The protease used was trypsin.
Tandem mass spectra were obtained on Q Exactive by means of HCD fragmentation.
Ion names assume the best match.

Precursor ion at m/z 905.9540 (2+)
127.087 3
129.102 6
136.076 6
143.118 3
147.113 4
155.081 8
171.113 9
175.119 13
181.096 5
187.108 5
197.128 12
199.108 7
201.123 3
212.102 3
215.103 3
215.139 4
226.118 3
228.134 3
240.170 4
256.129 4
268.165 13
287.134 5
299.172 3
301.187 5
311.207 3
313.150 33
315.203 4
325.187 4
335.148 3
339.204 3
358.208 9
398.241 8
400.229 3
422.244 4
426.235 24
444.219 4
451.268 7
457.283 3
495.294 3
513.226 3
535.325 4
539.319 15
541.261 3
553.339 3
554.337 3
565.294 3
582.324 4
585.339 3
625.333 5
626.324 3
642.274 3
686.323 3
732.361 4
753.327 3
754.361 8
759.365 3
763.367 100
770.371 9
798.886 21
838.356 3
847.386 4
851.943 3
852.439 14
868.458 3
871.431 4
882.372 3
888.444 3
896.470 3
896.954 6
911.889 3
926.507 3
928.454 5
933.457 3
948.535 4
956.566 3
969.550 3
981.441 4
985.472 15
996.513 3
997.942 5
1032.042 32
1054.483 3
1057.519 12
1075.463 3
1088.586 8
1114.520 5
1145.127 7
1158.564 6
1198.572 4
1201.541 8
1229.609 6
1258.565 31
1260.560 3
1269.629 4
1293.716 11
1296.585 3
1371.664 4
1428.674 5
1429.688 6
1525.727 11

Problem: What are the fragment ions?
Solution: y15++ (763.367); y12+ (1258.565); y16++ (798.886); y9+ (985.472); b3-H2O+ (268.165); y1+ (175.119); b2-H2O+ (197.128); y15+ (1525.727); GI internal (171.113); y15-H2O++ (754.361); PG internal (155.081); y11+ (1201.541); y3+ (451.268); parent-H2O++ (896.954); imm. Y (136.076); y14+ isotope (1429.688); y10+ (1114.520); y14+ (1428.674); y8+ (928.454); b2+ (215.139); b6-H2O+ (535.325); PGIG internal (325.187); b5-H2O+ (422.244); y13+ (1371.664); y7+ (871.431); APG internal (226.118); GIG internal (228.134); GI-CO internal (143.118); y13++ (686.323); PGIGSQ[+0.9840] internal (541.261); APGI internal (339.204); b6+ (553.339); PG-CO internal (127.087)

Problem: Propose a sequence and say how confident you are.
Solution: LTAPGIGSQ[+0.9840]GGTGFDLYR (prob. 99%)

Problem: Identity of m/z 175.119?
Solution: The ion observed at m/z 175.119 is y1+. It represents the last residue (R), charge 1+.